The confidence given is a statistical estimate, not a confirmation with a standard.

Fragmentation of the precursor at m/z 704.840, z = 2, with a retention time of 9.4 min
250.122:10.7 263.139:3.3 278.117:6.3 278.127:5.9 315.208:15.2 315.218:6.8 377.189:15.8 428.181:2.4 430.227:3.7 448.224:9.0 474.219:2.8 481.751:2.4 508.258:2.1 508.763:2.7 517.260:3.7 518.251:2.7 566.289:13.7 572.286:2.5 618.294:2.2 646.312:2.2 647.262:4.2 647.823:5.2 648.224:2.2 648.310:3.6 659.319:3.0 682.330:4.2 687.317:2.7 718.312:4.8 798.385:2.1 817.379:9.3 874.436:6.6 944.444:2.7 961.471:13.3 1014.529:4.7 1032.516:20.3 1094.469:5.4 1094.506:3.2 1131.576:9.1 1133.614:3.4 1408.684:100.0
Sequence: (cam)-GYVASNSKDDPAK [85%]
Molecular formula: C59H93N17O23
Theoretical neutral mass: 1407.6630 Da
Share of listed intensity explained: 74%
Bonds covered: 7 of 12
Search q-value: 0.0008
Residues whose order the peaks leave open: N6-D9, P11-K13
Assignments: 250.122 = a2, 278.117 = b2, 315.208 = y3, 377.189 = b3, 430.227 = y4, 448.224 = b4, 566.289 = y11++, 647.823 = y12++, 718.312 = b7-H2O, 874.436 = y8, 944.444 = y9-NH3, 961.471 = y9, 1032.516 = y10, 1094.469 = b10, 1131.576 = y11, 1408.684 = precursor

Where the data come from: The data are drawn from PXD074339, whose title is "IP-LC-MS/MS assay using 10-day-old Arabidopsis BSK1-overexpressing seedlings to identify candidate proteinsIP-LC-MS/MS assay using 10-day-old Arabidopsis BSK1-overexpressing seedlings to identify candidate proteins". The specimen is from Arabidopsis thaliana. Recorded for this sample: material: seedlings; time: 10 days; extract: anti-GFP immunoprecipitation. Digestion: trypsin. Setup: timsTOF Pro, CID.